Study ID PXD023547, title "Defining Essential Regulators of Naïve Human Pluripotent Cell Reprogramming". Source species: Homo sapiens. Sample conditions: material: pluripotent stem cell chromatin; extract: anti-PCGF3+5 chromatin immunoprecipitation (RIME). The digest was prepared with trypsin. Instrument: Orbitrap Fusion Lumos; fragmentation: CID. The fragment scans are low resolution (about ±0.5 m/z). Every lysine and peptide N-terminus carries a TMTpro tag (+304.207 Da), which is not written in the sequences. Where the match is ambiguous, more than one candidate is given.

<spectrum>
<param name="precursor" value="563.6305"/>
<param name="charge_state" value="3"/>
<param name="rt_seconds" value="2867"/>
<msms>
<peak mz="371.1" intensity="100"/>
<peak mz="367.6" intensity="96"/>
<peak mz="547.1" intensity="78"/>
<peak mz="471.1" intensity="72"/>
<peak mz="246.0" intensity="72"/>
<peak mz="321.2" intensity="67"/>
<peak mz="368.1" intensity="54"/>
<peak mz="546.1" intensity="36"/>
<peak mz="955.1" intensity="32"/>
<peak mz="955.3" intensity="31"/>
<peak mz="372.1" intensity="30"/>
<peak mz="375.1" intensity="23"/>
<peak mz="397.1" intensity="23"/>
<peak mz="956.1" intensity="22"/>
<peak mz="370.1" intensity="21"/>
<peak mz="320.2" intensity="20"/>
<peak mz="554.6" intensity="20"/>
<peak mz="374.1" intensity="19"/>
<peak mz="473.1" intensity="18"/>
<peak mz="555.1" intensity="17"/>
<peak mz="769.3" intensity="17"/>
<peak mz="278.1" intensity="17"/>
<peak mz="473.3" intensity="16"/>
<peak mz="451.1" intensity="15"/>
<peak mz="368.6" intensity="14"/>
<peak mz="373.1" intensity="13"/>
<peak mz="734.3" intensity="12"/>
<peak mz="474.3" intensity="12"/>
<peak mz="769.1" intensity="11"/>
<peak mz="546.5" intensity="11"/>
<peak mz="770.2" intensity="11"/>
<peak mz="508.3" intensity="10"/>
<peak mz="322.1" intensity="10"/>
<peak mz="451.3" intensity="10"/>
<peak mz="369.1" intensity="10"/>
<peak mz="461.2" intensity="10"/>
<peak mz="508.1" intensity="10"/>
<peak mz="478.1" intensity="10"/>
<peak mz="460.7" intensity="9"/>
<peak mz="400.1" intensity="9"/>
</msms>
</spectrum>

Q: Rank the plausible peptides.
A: DDAYWPEGK, probability 0.90

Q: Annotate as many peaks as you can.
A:
y4++	367.6
b5	955.1
b4	769.3
y1	451.1
y4	734.3
b4 13C	770.2
y2	508.3
y5++	461.2
b5++	478.1

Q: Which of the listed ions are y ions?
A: y1, y2, y4 and y5.

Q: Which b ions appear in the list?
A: b4 and b5.

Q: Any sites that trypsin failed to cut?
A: There are none.

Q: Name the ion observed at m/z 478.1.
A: That's b5++ at m/z 478.1, in other words the first 5 residues (DDAYW), charge 2+.